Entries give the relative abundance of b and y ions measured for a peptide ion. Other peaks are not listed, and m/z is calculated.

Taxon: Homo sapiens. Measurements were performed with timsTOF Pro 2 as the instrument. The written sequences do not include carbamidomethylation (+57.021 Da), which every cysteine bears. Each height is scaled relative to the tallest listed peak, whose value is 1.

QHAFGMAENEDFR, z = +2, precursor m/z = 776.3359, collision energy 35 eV
[266.125, 0.876] [b2]
[322.187, 0.820] [y2]
[484.230, 0.259] [b4]
[672.292, 1.000] [b6]
[680.300, 0.528] [y5]
[809.342, 0.528] [y6]
[872.372, 0.449] [b8]
[880.380, 0.843] [y7]
[986.415, 0.292] [b9]
[1011.420, 0.618] [y8]
[1068.442, 0.584] [y9]
[1215.510, 0.449] [y10]
[1286.547, 0.506] [y11]

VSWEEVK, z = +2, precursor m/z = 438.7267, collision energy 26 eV
[246.181, 0.409] [y2]
[375.224, 0.149] [y3]
[504.266, 0.428] [y4]
[631.272, 0.305] [b5]
[690.346, 0.867] [y5]
[777.378, 1.000] [y6]

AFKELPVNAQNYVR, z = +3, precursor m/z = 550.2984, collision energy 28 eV
[219.113, 0.181] [b2]
[274.187, 0.321] [y2]
[343.697, 0.243] [b6++]
[347.208, 0.350] [b3]
[375.698, 0.193] [y6++]
[432.720, 0.247] [y7++]
[437.251, 0.119] [y3]
[450.253, 0.424] [b8++]
[476.250, 0.284] [b4]
[485.771, 0.416] [b9++]
[530.780, 0.259] [y9++]
[551.294, 0.934] [y4]
[589.334, 0.366] [b5]
[679.352, 1.000] [y5]
[686.387, 0.198] [b6]
[688.354, 0.465] [b12++]
[715.891, 0.251] [y12++]
[750.389, 0.716] [y6]
[785.456, 0.432] [b7]
[864.432, 0.448] [y7]
[899.499, 0.193] [b8]
[963.501, 0.235] [y8]
[970.536, 0.099] [b9]
[1302.680, 0.107] [y11]

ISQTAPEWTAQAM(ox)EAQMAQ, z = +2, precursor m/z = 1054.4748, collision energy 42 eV
[477.213, 1.000] [y4]
[501.267, 0.675] [b5]
[548.250, 0.513] [y5]
[598.320, 0.775] [b6]
[677.292, 0.550] [y6]
[727.362, 0.975] [b7]
[895.365, 0.888] [y8]
[1014.489, 0.488] [b9]
[1023.423, 0.162] [y9]
[1085.526, 0.562] [b10]
[1094.460, 0.137] [y10]
[1195.508, 0.162] [y11]
[1213.585, 0.550] [b11]

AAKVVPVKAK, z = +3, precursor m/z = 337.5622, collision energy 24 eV
[346.245, 0.822] [y3]
[370.245, 1.000] [b4]
[397.268, 0.767] [b8++]
[445.313, 0.164] [y4]
[469.313, 0.849] [b5]
[542.366, 0.726] [y5]
[641.434, 1.000] [y6]